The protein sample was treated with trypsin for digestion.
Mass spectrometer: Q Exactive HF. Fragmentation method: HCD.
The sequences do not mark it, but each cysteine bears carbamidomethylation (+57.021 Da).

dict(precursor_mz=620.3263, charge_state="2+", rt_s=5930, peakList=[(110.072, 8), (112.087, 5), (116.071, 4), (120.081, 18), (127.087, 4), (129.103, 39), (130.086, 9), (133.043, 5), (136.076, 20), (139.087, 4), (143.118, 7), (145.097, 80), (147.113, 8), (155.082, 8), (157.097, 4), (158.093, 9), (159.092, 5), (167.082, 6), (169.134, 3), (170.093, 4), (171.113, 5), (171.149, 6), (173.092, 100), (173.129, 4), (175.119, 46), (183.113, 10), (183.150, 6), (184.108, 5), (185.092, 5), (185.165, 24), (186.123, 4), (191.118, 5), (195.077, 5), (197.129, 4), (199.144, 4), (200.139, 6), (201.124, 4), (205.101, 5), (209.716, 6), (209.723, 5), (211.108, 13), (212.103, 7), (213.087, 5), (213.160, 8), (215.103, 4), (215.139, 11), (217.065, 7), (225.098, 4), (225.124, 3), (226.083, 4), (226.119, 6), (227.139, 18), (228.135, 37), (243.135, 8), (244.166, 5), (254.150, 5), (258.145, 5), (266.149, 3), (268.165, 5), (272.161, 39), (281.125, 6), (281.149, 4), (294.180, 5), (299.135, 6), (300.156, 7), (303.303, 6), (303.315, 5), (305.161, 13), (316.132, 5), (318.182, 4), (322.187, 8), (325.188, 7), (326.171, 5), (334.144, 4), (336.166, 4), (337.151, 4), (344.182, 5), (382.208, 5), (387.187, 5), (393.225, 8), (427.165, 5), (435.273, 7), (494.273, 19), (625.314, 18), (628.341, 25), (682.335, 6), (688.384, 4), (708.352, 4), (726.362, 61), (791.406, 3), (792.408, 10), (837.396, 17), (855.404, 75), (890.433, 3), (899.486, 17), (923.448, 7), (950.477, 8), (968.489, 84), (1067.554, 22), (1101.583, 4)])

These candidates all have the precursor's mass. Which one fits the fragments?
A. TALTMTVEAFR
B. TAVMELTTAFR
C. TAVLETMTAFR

Answer: C
Matched b and y ions stand at 5 for A, 8 for B and 11 for C.

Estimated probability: 0.99
Fragment assignments:
112.09: imm(R-NH3)
120.08: imm(F)
143.12: internal AV-CO
145.10: a2
155.08: b2-H2O
158.09: y1-NH3
171.11: internal AV
173.09: b2
175.12: y1
185.17: internal VL-CO
213.16: internal VL
215.14: internal LE-CO
225.12: internal LE-H2O
243.14: internal LE
244.17: a3
254.15: b3-H2O
272.16: b3
305.16: y2-NH3
316.13: internal TMT-H2O
322.19: y2
326.17: internal LET-H2O
334.14: internal TMT
344.18: internal LET
393.23: y3
494.27: y4
625.31: y5
708.35: y6-H2O
726.36: y6
837.40: y7-H2O
855.40: y7
950.48: y8-H2O
968.49: y8
1067.55: y9